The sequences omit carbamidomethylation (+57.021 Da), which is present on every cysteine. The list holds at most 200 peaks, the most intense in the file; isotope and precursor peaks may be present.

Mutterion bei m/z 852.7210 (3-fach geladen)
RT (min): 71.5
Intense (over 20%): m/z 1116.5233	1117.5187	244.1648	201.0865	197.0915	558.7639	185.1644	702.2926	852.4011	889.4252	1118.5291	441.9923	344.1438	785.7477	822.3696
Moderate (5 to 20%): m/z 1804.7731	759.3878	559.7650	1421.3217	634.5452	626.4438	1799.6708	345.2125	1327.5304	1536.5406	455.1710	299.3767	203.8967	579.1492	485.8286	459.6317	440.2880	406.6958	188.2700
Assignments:
244.1648: y2
345.2125: y3
759.3878: y7
1116.5233: y10
558.7639: y10 2+
344.1438: b3
702.2926: b6
1327.5304: b12
440.2880: y4-H2O
197.0915: b2-H2O
455.1710: b4-H2O
201.0865: AE internal
1117.5187: y10 13C
1118.5291: y10 13C2
Shortlist:
1. (ac)-TAEEQTSEGQHSIPMEGEDITPK (90%)
Calculated mass: 2555.1333 Da
Precursor error: +3.1 ppm
Matched intensity: 59%
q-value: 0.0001
Protein match: peptidylprolyl isomerase (FKBP4, A0A671VNT5)
Protein's organism: Sparus aurata

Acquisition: Material from Sparus aurata was analysed. Sample details: material: skin mucus; treatment: hypoxia. Digest: trypsin. MS used: Q Exactive.